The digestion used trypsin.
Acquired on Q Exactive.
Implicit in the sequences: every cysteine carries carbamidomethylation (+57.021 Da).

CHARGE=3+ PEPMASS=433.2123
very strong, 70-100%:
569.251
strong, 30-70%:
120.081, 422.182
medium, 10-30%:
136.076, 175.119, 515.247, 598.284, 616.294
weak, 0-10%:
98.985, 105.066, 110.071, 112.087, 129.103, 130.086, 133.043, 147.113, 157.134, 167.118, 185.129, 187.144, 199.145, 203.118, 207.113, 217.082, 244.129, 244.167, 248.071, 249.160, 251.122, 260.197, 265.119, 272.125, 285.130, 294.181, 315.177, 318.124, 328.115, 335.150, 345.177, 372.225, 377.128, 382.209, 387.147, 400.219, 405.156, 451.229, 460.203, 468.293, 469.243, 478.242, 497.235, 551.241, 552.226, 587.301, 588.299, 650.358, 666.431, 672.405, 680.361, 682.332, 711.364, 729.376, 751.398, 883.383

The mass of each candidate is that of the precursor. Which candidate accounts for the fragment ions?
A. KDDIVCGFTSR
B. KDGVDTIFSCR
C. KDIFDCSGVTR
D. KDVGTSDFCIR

(B)
Counting the matched b and y ions gives 2 for A, 11 for B, 2 for C and 4 for D.

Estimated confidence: 99%
Annotated peaks: immonium R-NH3 at 112.087, immonium F at 120.081, immonium C(cam) at 133.043, y1 at 175.119, int. DT at 217.082, b2 at 244.129, int. SC at 248.071, int. DGV at 272.125, y4++ at 285.130, y2-NH3 at 318.124, y2 at 335.150, a4 at 372.225, b4-H2O at 382.209, b4 at 400.219, y3-NH3 at 405.156, y3 at 422.182, b5-H2O at 497.235, b5 at 515.247, y4-H2O at 551.241, y4-NH3 at 552.226, y4 at 569.251, a6 at 588.299, b6-H2O at 598.284, b6 at 616.294, y5 at 682.332, b7-H2O at 711.364, b7 at 729.376